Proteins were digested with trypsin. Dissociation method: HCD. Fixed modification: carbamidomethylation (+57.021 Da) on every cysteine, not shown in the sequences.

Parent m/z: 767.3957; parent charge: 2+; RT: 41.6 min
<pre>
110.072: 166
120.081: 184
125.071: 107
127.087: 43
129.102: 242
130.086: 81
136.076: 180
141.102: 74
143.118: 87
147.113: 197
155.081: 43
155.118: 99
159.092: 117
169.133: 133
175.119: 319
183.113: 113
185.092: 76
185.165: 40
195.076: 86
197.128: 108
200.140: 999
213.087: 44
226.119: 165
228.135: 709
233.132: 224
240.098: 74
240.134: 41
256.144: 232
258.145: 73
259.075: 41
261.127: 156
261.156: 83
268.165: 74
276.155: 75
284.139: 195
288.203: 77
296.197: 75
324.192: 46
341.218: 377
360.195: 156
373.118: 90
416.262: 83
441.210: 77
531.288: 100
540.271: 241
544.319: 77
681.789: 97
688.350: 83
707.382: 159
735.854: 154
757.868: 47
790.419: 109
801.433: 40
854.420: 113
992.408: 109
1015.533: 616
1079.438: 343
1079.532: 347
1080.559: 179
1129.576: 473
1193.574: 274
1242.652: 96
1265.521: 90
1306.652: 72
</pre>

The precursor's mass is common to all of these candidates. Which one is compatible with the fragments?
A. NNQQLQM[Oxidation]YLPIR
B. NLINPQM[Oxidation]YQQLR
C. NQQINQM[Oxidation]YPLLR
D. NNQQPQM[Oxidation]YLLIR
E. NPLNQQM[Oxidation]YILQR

B, which is NLINPQM[Oxidation]YQQLR.

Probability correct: 99%
Identified fragments: imm(Y) (136.076), y1 (175.119), a2 (200.140), b2 (228.135), y2 (288.203), b3-NH3 (324.192), b3 (341.218), y3 (416.262), y8^2 (540.271), y4 (544.319), y5 (707.382), y6-CH4SO (790.419), y6 (854.420), y8-CH4SO (1015.533), y8 (1079.532), y9-CH4SO (1129.576), y9 (1193.574), y10-CH4SO (1242.652), y10 (1306.652)